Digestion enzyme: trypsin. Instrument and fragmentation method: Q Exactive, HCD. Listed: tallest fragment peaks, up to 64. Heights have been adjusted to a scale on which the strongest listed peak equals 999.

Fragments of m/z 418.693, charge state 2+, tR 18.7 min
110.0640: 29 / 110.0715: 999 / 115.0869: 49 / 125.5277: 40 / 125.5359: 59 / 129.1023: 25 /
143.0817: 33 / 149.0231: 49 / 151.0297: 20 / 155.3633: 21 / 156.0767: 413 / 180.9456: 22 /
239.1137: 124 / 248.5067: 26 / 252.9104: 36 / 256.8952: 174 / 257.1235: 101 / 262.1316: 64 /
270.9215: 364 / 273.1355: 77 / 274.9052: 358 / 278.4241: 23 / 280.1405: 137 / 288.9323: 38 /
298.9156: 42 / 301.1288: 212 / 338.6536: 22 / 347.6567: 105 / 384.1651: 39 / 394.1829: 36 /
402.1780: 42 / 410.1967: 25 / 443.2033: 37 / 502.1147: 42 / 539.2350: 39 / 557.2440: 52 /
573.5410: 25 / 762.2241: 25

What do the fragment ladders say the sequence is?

The precursor appears at m/z 418.693 with charge 2+; its neutral mass is 835.371 Da.

y-ion ladder, read starting at the C-terminus, from H2O plus a proton (19.018):
y1 156.0767: +137.0589 = H
y2 257.1235: +101.0468 = T
y3 394.1829: +137.0594 = H
y4 557.2440: +163.0611 = Y
Final y -> MH+: 279.13 = a stretch of undetermined residues

For the b series, read from the N-terminus and start from a proton (1.007):
b2 143.0817: +142.0744 = tentatively A + A
b3 280.1405: +137.0588 = H
b4 443.2033: +163.0628 = Y
From the final b ion to the whole peptide (MH+ minus water): 375.16 = a stretch of undetermined residues

That gives [142.0744 Da]HYHTH; these steps do not settle the rest.

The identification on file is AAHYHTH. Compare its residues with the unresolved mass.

142.0744 Da is AA, whose residues add up to 142.074.
Total: 835.373 Da calculated, 835.371 Da from the precursor.

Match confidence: near certain
Fragment matches: 156.0767 -> y1, 257.1235 -> y2, 394.1829 -> y3, 557.2440 -> y4, 347.6567 -> y5++, 143.0817 -> b2, 280.1405 -> b3, 443.2033 -> b4, 239.1137 -> y2-H2O, 539.2350 -> y4-H2O, 338.6536 -> y5-H2O++, 262.1316 -> b3-H2O, 115.0869 -> a2, 273.1355 -> int(HY-CO), 301.1288 -> int(HY), 384.1651 -> int(YHT-H2O), 402.1780 -> int(YHT), 110.0715 -> immonium H